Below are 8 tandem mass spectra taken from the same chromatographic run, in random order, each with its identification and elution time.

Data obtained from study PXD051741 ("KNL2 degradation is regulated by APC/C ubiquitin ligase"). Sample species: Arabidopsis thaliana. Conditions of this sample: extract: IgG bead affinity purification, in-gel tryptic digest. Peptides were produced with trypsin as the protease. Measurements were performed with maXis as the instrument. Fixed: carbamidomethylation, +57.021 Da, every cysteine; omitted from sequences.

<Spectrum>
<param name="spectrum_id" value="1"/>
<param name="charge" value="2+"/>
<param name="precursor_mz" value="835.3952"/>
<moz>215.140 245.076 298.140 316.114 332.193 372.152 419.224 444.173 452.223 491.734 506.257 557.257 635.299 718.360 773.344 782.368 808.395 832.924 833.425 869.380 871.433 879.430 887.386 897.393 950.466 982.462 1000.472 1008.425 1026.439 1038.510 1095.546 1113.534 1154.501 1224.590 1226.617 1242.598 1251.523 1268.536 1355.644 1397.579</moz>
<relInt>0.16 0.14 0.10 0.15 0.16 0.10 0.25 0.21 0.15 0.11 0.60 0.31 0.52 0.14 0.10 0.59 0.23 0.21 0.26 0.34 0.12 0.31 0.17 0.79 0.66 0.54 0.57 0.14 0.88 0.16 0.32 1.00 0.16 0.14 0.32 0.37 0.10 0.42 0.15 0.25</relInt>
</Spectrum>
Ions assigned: y3 +YNR 452.223, y6 +NEL 808.395, y7 +A 879.430, y8 +A 950.466, y9 +Y 1113.534, y10 +L 1226.617, b2 +DE 245.076, b3 +A 316.114, b4 +Q 444.173, b5 +L 557.257, b7-H2O 773.344
Best match: DEAQLYAANELYNR (0.99)
RT (min): 46.6

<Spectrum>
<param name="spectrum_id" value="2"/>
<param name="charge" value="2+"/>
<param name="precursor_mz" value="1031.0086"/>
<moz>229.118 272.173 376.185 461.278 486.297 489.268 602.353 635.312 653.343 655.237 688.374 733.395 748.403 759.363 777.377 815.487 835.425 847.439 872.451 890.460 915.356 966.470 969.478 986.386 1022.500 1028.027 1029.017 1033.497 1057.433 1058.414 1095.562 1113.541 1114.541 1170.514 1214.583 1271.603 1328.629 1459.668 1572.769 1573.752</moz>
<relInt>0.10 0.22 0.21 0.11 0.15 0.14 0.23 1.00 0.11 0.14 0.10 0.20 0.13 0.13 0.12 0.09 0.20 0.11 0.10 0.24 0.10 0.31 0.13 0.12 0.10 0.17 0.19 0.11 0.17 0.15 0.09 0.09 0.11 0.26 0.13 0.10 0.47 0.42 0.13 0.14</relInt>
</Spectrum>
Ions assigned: y5 635.312, y6 +L 748.403, y7 +S 835.425, y8 +M 966.470, y9 +F 1113.541, y10 +T 1214.583, y11 +G 1271.603, y12 +G 1328.629, y13 +M 1459.668, y14 +L 1572.769, b2 +VE 229.118, b3 +F 376.185, b4 +I 489.268, b5 +L 602.353, b6 +M 733.395, b8 +GG 847.439, b10 +TF 1095.562, a4 461.278, prec-NH3²⁺ 1022.500, y9+i 1114.541
Best match: VEFILMGGTFMSLPAEYR (0.99)
RT (min): 72.8

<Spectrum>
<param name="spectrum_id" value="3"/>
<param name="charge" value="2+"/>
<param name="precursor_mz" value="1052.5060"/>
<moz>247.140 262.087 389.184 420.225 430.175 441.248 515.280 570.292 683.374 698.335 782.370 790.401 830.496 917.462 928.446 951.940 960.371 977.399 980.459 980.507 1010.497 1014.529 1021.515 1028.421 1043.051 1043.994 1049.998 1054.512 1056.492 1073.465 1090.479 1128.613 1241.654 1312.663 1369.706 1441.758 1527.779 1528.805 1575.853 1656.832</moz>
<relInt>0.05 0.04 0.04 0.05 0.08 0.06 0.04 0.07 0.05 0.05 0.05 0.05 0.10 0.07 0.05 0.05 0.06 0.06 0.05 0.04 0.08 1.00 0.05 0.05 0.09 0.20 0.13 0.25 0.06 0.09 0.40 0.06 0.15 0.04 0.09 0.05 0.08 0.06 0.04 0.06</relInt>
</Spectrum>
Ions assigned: y3 +FFK 441.248, y4 +E 570.292, y5 +L 683.374, y7 +SF 917.462, y8 +P 1014.529, y10 +NI 1241.654, y11 +Q 1369.706, y13 +SA 1527.779, y14 +E 1656.832, b2 +M[+15.9949]N 262.087, b9 977.399, b10 +I 1090.479, b4-H2O 430.175, b9-NH3 960.371, b10-NH3 1073.465, prec-NH3²⁺ 1043.994
Best match: M[+15.9949]NSVESAQNIPSFLEFFK (0.99)
RT (min): 69.6

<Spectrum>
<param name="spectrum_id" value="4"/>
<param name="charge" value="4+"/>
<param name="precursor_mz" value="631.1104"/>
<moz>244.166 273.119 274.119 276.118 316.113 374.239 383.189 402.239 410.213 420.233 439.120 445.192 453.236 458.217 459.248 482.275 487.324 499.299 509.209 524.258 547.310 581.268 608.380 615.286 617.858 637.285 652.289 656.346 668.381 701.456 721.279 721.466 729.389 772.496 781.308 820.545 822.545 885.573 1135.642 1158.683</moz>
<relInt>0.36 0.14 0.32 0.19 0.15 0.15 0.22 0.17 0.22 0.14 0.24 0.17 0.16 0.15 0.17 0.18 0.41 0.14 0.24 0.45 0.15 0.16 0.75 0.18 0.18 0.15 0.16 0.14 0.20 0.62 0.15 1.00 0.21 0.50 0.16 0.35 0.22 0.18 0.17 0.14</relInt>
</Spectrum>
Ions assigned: y3 +LNK 374.239, y4 +I 487.324, y4²⁺ 244.166, y6 +TL 701.456, y7 +A 772.496, y8 +L 885.573, y11 +SDA 1158.683, b5 608.380, b6 +I 721.466, b7 +V 820.545, b10 +AED 1135.642, b11²⁺ +V 617.858, internal-AED 316.113
Best match: QRPLLIVAEDVESDALATLILNK (0.99)
RT (min): 74.4

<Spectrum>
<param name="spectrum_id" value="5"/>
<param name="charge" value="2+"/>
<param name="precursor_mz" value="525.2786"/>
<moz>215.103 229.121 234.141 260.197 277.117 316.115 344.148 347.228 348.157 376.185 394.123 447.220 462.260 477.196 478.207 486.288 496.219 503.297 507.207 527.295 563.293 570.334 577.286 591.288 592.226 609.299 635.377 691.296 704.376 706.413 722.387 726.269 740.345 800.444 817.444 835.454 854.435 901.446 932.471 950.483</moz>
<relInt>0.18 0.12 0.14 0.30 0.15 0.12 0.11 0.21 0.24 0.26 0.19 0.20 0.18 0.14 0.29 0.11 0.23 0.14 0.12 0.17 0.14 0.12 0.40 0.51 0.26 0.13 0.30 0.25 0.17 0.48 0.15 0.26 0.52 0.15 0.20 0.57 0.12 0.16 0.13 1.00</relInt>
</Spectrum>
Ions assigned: y2 +LK 260.197, y5 +FEV 635.377, y6 +A 706.413, y7 +E 835.454, y8 +D 950.483, b2 +VD 215.103, b3 +E 344.148, b6 +AFE 691.296, y7-H2O 817.444, y8-H2O 932.471, internal-DEA 316.115, internal-EAF 348.157, internal-FEV 376.185, internal-EAFE 477.196
Best match: VDEAFEVLK (0.99)
RT (min): 42.5

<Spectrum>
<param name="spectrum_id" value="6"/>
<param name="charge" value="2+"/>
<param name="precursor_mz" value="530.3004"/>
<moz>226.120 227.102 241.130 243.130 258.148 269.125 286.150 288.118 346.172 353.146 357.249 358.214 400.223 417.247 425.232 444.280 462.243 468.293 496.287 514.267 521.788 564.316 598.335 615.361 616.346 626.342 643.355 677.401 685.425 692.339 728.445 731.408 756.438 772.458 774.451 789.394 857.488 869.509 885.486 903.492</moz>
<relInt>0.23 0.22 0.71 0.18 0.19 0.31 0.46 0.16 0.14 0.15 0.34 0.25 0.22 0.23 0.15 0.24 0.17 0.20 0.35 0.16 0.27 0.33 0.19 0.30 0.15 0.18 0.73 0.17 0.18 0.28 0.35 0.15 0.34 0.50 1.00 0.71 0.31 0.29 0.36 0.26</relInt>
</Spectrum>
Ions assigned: y3 +LER 417.247, y4 +F 564.316, y5 +L 677.401, y6 +P 774.451, y7 +E 903.492, b2 +RE 286.150, b4 +PL 496.287, b5 +F 643.355, b6 +L 756.438, b7 +E 885.486, y3-NH3 400.223, b2-NH3 269.125, a4 468.293, a5 615.361, a6 728.445, a7 857.488, prec-NH3²⁺ 521.788, internal-EP 227.102, internal-PLF 358.214
Best match: REPLFLER (0.99)
RT (min): 29.4

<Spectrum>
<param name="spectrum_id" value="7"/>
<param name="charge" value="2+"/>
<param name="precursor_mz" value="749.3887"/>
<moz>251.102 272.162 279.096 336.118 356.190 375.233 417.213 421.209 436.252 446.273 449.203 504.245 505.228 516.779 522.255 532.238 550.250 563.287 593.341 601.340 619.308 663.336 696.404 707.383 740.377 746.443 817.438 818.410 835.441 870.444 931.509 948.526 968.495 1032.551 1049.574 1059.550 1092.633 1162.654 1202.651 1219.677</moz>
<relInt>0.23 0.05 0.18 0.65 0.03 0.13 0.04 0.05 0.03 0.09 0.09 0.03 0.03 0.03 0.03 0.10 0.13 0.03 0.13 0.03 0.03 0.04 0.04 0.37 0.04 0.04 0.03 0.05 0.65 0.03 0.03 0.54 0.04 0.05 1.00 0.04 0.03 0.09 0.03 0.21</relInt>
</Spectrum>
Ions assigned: y3 +SIR 375.233, y4 +A 446.273, y5 +F 593.341, y6 +N 707.383, y7 +Q 835.441, y8 +L 948.526, y9 +T 1049.574, y10 +L 1162.654, y11 +G 1219.677, b2 +DY 279.096, b3 +G 336.118, b4 +L 449.203, b5 +T 550.250, b6 +L 663.336, y7-H2O 817.438, y7-NH3 818.410, y9-NH3 1032.551, y9-NH3²⁺ 516.779, y11-NH3 1202.651, y11-H2O²⁺ 601.340, b5-H2O 532.238, a2 251.102, a4 421.209, a5 522.255, prec-H2O²⁺ 740.377, internal-GLT 272.162, internal-LQN 356.190
Best match: DYGLTLQNFASIR (0.99)
RT (min): 61.4

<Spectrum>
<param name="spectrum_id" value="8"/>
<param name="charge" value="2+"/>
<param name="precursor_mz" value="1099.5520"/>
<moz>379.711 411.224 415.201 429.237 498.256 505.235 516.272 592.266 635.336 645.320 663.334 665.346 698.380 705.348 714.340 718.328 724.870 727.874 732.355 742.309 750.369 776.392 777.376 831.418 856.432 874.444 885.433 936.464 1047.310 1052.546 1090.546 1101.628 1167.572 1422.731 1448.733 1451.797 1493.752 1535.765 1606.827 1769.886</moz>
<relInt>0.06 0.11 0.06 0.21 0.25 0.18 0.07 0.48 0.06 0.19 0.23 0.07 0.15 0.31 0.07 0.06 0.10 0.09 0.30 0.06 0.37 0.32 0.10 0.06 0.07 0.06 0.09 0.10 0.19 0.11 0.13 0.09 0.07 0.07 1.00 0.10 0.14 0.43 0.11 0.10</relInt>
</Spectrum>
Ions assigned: y5 505.235, y6 +S 592.266, y7 +L 705.348, y8 +A 776.392, y10 +YL 1052.546, y11 +D 1167.572, y14 +PAL 1448.733, y14²⁺ 724.870, y15 +S 1535.765, y17 +SF 1769.886, y17²⁺ 885.433, b4 429.237, b5 +S 516.272, b6 +F 663.334, b7 +S 750.369, b13 1422.731, b14 +A 1493.752, b15 +L 1606.827, b4-H2O 411.224, b5-H2O 498.256, b6-H2O 645.320, b7-H2O 732.355, a6 635.336, prec-H2O²⁺ 1090.546
Best match: DVLTSFSPALDYLALSTGDGR (0.99)
RT (min): 81.9